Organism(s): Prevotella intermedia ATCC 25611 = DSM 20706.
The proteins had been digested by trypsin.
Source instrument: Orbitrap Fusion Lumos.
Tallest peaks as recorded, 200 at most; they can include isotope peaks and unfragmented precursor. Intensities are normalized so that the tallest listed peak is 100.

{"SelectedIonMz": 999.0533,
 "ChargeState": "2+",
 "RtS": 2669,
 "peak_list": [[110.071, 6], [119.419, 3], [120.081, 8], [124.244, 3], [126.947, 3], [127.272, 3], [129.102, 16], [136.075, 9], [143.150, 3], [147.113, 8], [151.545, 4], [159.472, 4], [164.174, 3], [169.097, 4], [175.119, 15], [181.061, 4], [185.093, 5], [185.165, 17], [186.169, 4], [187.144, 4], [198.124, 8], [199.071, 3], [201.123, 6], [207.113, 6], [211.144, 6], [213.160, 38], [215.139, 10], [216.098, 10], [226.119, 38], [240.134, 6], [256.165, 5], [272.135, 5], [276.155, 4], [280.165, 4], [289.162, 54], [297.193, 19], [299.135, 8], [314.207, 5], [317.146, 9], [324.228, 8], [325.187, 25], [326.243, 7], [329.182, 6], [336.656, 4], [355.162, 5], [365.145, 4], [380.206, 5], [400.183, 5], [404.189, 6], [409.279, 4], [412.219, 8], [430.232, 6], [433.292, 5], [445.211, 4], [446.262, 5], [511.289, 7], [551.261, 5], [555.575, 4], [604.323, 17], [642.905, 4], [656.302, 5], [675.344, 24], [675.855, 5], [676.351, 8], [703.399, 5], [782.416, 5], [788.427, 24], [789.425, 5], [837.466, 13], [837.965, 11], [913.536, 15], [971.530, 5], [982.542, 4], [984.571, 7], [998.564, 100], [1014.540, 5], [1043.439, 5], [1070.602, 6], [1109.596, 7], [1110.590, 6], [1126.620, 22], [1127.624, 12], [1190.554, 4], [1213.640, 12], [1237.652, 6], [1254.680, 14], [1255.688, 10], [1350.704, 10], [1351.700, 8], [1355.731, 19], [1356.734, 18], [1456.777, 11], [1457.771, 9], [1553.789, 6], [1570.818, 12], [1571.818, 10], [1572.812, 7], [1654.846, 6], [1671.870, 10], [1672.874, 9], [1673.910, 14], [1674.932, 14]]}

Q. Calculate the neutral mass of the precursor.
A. Take the m/z, subtract 1.00728, multiply what remains by 2, and you get 1996.092 Da.

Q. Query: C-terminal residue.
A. It is arginine (R).

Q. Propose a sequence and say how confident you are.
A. IVITNTTQQPILASLDNR, near certain

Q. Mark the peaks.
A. 175.119 y1+; 185.165 a2+; 186.169 a2+ M+1; 213.160 b2+; 272.135 y2-NH3+; 289.162 y2+; 299.135 TNT-H2O internal; 314.207 VIT internal; 317.146 TNT internal; 324.228 PIL internal; 326.243 b3+; 329.182 ITN internal; 404.189 y3+; 409.279 b4-H2O+; 430.232 ITNT internal; 675.344 y6+; 676.351 y6+ M+1; 788.427 y7+; 789.425 y7+ M+1; 1109.596 y10-NH3+; 1110.590 y10-NH3+ M+1; 1126.620 y10+; 1127.624 y10+ M+1; 1237.652 y11-NH3+; 1254.680 y11+; 1255.688 y11+ M+1; 1355.731 y12+; 1356.734 y12+ M+1; 1456.777 y13+; 1457.771 y13+ M+1; 1553.789 y14-NH3+; 1570.818 y14+; 1571.818 y14+ M+1; 1572.812 y14+ M+2; 1654.846 y15-NH3+; 1671.870 y15+; 1672.874 y15+ M+1

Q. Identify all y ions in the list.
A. y1, y2, y3, y6, y7, y10, y11, y12, y13, y14 and y15.

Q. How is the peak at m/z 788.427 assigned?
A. m/z 788.427 is due to y7+, that is, the last 7 residues (LASLDNR), charge 1+.

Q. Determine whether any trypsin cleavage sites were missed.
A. No.

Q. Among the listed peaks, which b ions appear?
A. b2 and b3.